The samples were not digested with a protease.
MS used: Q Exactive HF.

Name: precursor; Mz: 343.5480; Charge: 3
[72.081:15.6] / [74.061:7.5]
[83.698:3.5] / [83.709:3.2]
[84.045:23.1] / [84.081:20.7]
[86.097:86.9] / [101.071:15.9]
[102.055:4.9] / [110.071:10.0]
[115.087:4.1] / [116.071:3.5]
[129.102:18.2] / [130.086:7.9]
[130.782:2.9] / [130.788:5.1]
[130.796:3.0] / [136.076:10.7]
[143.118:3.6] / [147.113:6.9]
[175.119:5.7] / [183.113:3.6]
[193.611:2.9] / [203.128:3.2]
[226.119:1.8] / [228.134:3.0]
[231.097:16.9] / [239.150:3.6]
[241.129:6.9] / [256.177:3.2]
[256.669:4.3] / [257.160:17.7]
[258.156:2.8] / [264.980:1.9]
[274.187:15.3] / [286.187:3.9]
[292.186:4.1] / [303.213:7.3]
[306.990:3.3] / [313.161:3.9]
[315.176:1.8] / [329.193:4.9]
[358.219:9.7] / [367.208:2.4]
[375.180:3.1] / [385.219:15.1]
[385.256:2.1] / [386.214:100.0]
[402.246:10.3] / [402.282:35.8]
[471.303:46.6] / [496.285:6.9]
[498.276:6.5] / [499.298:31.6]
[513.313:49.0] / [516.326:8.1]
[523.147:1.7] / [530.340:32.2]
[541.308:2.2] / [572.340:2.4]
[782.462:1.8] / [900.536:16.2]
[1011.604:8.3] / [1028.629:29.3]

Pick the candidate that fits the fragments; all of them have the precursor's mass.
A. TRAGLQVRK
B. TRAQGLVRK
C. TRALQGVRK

Choice A (TRAGLQVRK).

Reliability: confident
What each peak is:
ion	m/z
imm(V)	72.081
y1^2+	74.061
imm(Q-NH3)	84.045
imm(K-NH3)	84.081
imm(L/I)	86.097
imm(Q)	101.071
y1-H2O	129.102
y1-NH3	130.086
y1	147.113
b4^2+	193.611
internal QV	228.134
b2-NH3	241.129
internal VR	256.177
y4-NH3^2+	257.160
b2	258.156
y2-NH3	286.187
y2	303.213
b3	329.193
a4	358.219
y3-NH3	385.256
b4	386.214
y3	402.282
a5	471.303
b5	499.298
y4-NH3	513.313
y4	530.340
p	1028.629